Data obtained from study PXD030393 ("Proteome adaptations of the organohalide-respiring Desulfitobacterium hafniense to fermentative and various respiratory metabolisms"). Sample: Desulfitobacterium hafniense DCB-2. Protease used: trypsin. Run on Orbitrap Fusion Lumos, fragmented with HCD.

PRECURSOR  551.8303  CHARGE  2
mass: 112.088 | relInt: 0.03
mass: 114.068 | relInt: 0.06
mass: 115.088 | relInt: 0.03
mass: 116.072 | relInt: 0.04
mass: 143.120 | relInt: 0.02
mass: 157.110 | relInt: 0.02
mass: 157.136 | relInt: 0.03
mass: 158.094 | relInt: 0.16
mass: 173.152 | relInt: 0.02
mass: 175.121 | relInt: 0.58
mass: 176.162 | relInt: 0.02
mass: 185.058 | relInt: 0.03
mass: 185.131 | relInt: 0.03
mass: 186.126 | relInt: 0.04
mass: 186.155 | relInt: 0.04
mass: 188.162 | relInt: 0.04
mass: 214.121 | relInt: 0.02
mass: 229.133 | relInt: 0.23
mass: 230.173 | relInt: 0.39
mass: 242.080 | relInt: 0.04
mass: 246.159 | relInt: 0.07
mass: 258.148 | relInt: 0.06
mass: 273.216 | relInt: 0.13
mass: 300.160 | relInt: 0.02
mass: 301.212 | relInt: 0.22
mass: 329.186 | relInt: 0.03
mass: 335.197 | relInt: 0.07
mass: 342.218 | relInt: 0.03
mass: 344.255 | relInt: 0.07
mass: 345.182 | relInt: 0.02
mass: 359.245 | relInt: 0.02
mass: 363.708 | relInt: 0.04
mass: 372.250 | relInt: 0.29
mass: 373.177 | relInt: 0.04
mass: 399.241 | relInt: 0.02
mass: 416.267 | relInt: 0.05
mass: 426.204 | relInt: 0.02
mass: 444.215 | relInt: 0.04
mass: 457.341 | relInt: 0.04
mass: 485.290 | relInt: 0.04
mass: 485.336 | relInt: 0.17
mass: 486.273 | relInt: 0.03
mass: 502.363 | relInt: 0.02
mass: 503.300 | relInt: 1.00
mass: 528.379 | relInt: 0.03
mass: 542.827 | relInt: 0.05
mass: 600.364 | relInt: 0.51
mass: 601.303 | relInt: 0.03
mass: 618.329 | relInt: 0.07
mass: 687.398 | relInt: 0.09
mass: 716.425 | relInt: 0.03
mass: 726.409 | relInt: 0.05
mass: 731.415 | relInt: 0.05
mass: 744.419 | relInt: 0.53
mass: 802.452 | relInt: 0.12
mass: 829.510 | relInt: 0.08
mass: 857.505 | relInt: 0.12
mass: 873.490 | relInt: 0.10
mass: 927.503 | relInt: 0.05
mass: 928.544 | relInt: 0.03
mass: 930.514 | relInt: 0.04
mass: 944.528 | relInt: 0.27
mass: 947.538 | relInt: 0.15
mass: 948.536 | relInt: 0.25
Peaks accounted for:
y(1) 175.121
y(2) 246.159
y(3) 359.245
y(4) 416.267
y(5) 503.300
y(6) 618.329
y(7) 731.415
y(8) 802.452
b(1) 301.212
b(2) 372.250
b(3) 485.336
b(4) 600.364
b(5) 687.398
b(6) 744.419
b(7) 857.505
b(8) 928.544
y(1)-H2O 157.110
y(1)-NH3 158.094
y(2)-NH3 229.133
y(3)-NH3 342.218
y(4)-NH3 399.241
y(5)-H2O 485.290
y(5)-NH3 486.273
y(6)-NH3 601.303
b(6)-H2O 726.409
a(1) 273.216
a(2) 344.255
a(3) 457.341
a(6) 716.425
a(7) 829.510
parent-H2O++ 542.827
int AI-CO 157.136
int AI 185.131
int SGI 258.148
int AID 300.160
int SGIA 329.186
int IDSG 373.177
imm. R-NH3 112.088
whole tag 230.173
ID: (+229.16)-AAIDSGIAR
Match probability: 99%
Alternative assignments: none in contention
Modifications: a TMT 6/10/11-plex tag on the N-terminus; Precursor error: +10.5 ppm; Share of listed intensity explained: 79%; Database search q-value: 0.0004; Source protein: Malate dehydrogenase (Oxaloacetate-decarboxylating) (NADP(+)) (Dhaf_3085, B8G047); Position in protein: 389-397; Measured neutral mass: 1101.646 Da; Order not shown by the fragments: none